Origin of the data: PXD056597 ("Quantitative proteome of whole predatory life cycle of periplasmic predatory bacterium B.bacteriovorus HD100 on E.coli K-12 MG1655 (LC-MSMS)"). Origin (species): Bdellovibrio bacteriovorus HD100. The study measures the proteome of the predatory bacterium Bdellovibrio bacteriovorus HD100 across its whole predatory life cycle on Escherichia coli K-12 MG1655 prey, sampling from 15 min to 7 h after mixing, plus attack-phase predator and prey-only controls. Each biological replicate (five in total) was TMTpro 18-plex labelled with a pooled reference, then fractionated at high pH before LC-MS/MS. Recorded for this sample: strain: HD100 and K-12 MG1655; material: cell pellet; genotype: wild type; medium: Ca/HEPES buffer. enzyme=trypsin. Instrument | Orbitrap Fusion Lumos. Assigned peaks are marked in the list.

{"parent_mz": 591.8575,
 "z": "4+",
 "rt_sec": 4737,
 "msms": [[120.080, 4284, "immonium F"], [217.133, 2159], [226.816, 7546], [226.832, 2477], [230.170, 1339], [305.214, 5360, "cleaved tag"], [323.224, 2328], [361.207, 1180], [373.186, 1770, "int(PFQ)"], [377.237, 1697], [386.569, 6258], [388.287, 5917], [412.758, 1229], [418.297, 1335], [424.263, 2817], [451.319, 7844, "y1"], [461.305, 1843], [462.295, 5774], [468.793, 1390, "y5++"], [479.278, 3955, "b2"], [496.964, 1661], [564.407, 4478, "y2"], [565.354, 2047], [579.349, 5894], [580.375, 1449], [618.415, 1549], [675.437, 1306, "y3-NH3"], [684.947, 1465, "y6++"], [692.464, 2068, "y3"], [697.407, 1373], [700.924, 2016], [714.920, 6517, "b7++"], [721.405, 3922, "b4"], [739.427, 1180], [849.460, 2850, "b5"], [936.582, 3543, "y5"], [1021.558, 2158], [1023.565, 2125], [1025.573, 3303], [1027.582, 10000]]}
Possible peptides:
#1 (tmtpro)-SSLEQFK(tmtpro)PFQLK(tmtpro), probability 0.99
Modified residues: a TMTpro tag on the N-terminus, a TMTpro tag on K7 and a TMTpro tag on K12; Formula: C92[13C]21H181N19[15N]6O28; Calculated monoisotopic mass: 2363.4035 Da; Precursor error: -1.1 ppm; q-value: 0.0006; Source protein: Putative serine/threonine protein kinase (Bd2869, Q6MJB2); Residues: 74-85; Organism: Bdellovibrio bacteriovorus; Observed mass: 2363.401 Da